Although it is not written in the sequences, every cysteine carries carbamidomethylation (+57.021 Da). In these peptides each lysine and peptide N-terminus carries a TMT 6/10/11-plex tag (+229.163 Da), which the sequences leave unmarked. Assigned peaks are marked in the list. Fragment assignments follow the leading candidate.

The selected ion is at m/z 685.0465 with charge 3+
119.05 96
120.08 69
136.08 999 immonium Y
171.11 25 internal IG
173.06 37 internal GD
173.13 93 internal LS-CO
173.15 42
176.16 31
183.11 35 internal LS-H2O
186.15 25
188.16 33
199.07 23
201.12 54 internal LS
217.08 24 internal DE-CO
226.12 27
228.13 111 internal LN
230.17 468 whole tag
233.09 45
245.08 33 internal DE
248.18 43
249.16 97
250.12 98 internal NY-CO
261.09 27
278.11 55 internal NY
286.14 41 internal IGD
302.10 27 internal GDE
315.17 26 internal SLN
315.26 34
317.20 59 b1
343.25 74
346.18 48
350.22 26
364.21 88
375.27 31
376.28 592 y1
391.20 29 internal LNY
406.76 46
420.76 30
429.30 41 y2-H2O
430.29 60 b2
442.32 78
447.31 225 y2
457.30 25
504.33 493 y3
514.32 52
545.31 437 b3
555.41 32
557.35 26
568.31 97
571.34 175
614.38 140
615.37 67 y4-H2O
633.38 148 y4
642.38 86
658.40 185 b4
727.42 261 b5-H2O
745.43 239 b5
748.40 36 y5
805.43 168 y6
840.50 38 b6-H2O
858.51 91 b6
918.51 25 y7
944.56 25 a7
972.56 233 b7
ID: SLDLSLNYIGDEGAK, probability 99%
Elemental formula: C85[13C]8H151N19[15N]2O30 | Precursor mass error: +1.6 ppm | Bond coverage: 14 of 14 | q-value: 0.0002 | Neutral mass: 2052.118 Da

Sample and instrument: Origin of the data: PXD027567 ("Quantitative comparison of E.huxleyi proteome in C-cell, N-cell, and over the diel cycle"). Species of origin: Emiliania huxleyi. The protein sample was treated with trypsin for digestion. Run on Q Exactive HF, fragmented with HCD.